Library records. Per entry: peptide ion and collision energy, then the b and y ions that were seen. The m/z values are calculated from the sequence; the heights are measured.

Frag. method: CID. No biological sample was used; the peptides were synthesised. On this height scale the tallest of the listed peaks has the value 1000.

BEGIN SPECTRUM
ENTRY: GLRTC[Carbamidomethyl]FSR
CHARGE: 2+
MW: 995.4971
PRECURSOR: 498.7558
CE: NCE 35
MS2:
[670.30,1000] [y(5)]
[470.25,807] [y(7)^2]
[822.39,548] [b(7)]
[175.12,355] [y(1)]
[569.25,355] [y(4)]
[735.36,323] [b(6)]
[327.21,258] [b(3)]
[413.70,226] [y(6)^2]
[409.22,194] [y(3)]
[588.29,194] [b(5)]
[428.26,129] [b(4)]
[262.15,97] [y(2)]
[368.18,97] [b(6)^2]
[411.70,97] [b(7)^2]
[171.11,65] [b(2)]
[285.13,65] [y(4)^2]
[294.65,32] [b(5)^2]
END SPECTRUM

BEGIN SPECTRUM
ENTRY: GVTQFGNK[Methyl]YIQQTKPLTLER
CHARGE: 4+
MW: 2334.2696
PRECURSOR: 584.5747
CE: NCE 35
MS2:
[727.07,1000] [y(18)^3]
[650.70,310] [y(16)^3]
[601.68,210] [y(15)^3]
[693.38,160] [y(17)^3]
[607.35,90] [y(10)^2]
[663.89,60] [y(11)^2]
[728.43,60] [y(6)]
[745.42,60] [y(12)^2]
[561.80,50] [b(10)^2]
[721.06,50] [b(19)^3]
[364.72,40] [y(6)^2]
[505.26,30] [b(9)^2]
[518.29,30] [y(4)]
[536.62,30] [b(14)^3]
[543.32,30] [y(9)^2]
[405.23,20] [y(10)^3]
[423.73,20] [b(8)^2]
[442.93,20] [y(11)^3]
[479.29,20] [y(8)^2]
[533.27,20] [b(5)]
[568.97,20] [b(15)^3]
[625.83,20] [b(11)^2]
[689.86,20] [b(12)^2]
[804.43,20] [b(14)^2]
[258.14,10] [b(3)]
[544.65,10] [y(13)^3]
[740.38,10] [b(13)^2]
END SPECTRUM

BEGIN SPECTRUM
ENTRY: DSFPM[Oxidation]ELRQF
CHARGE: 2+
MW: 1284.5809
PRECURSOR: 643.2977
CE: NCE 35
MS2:
[468.73,1000] [y(7)^2]
[936.46,300] [y(7)]
[542.27,250] [y(8)^2]
[560.76,200] [b(9)^2]
[450.25,170] [y(3)]
[992.45,150] [b(8)]
[836.35,80] [b(7)]
[294.14,70] [y(2)]
[563.33,50] [y(4)]
[692.37,50] [y(5)]
[1120.51,30] [b(9)]
[496.73,20] [b(8)^2]
[594.22,20] [b(5)]
[723.27,20] [b(6)]
[839.41,20] [y(6)]
[350.13,10] [b(3)]
[585.78,10] [y(9)^2]
END SPECTRUM

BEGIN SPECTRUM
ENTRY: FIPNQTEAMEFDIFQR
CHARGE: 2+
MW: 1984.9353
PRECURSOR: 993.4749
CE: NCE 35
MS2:
[863.40,1000] [y(14)^2]
[954.47,40] [y(7)]
[450.25,30] [y(3)]
[825.43,30] [y(6)]
[1085.51,30] [y(8)]
[1156.55,30] [y(9)]
[1386.64,30] [y(11)]
[563.33,20] [y(4)]
[678.36,20] [y(5)]
[901.44,20] [b(8)]
[1536.70,20] [b(13)]
[1285.59,10] [y(10)]
[1725.79,10] [y(14)]
END SPECTRUM